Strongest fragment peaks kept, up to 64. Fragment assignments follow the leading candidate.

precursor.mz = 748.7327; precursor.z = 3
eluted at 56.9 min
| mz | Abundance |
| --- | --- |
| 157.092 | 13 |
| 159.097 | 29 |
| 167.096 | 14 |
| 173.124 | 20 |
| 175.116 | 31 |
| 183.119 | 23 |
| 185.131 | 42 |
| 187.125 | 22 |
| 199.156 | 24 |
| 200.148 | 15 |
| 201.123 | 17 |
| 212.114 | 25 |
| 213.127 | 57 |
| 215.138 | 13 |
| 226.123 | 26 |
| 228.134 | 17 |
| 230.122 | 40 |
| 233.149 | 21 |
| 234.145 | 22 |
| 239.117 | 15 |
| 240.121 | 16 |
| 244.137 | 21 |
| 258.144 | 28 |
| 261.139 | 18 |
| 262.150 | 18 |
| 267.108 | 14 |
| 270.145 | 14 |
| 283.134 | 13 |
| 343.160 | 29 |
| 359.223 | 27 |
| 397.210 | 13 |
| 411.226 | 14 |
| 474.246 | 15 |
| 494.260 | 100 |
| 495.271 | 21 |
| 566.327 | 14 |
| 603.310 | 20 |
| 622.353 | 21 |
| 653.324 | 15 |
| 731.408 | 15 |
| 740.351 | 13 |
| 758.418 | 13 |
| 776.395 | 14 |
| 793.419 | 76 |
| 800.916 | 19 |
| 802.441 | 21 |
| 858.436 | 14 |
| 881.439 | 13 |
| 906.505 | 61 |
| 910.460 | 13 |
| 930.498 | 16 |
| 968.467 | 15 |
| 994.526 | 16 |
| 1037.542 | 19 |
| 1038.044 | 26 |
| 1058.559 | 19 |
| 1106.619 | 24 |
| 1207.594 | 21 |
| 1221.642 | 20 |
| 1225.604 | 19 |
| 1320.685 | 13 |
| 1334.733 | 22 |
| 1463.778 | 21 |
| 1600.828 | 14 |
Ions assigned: 234.145 [y2]; 258.144 [b2]; 397.210 [y3]; 494.260 [y4]; 622.353 [y5]; 776.395 [y7-NH3]; 793.419 [y7]; 800.916 [y14++]; 906.505 [y8]; 910.460 [b8]; 1037.542 [y19++]; 1038.044 [y19++ isotope]; 1106.619 [y10]; 1207.594 [b11-H2O]; 1221.642 [y11]; 1225.604 [b11]; 1320.685 [b12-H2O]; 1334.733 [y12]; 1463.778 [y13]; 1600.828 [y14]
Top hit: [Carbamidomethyl]-LSSSIVHEIDSILGNKPYSK - possible, 55%
Precursor neutral mass: 2243.176 Da

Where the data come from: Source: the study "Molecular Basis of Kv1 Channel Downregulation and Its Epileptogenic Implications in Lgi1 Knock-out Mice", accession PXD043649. The biological source of the sample is Mus musculus. Protease for the digest: trypsin. What were the spectra measured on? Q Exactive.